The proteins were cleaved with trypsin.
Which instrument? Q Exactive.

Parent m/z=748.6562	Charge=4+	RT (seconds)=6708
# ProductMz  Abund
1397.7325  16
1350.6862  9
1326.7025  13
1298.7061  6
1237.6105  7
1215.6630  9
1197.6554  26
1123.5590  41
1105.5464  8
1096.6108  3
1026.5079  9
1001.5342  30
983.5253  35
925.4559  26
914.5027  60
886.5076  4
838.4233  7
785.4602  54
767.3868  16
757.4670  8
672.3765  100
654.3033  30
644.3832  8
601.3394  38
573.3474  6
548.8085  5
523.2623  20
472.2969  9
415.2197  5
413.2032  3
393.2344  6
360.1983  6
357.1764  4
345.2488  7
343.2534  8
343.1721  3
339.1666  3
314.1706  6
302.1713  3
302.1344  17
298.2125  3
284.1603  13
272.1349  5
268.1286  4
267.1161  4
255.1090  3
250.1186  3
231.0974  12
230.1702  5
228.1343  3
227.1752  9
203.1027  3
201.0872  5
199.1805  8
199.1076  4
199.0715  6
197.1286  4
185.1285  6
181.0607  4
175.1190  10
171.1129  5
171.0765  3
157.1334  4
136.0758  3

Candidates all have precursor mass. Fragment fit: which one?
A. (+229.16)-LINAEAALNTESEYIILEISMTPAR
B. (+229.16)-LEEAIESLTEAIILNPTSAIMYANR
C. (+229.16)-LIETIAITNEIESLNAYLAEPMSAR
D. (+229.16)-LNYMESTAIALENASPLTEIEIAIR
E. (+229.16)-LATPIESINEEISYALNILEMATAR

B

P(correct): 99%
Fragment ions:
mz,ion
136.08,imm Y
157.13,int. AI-CO
171.11,int. PT-CO
175.12,y1
185.13,int. AI
199.11,int. PT
199.18,int. II-CO
201.09,int. EA
203.10,int. TE-CO
227.18,int. II
228.13,int. LN
230.17,tag ion
231.10,int. TE
272.13,y2-NH3
284.16,int. SLT-H2O
298.21,int. AII
302.13,int. TEA
302.17,int. SLT
314.17,int. EAI
343.17,y3-NH3
343.25,b1
357.18,int. PTSA
360.20,y3
415.22,int. LTEA
472.30,b2
523.26,y4
573.35,a3
601.34,b3
644.38,a4
654.30,y5
672.38,b4
757.47,a5
767.39,y6
785.46,b5
838.42,y7
886.51,a6
914.50,b6
925.46,y8
983.53,b7-H2O
1001.53,b7
1026.51,y9
1096.61,b8-H2O
1105.55,y10-H2O
1123.56,y10
1197.66,b9-H2O
1215.66,b9
1237.61,y11
1326.70,b10-H2O
1350.69,y12
1397.73,b11-H2O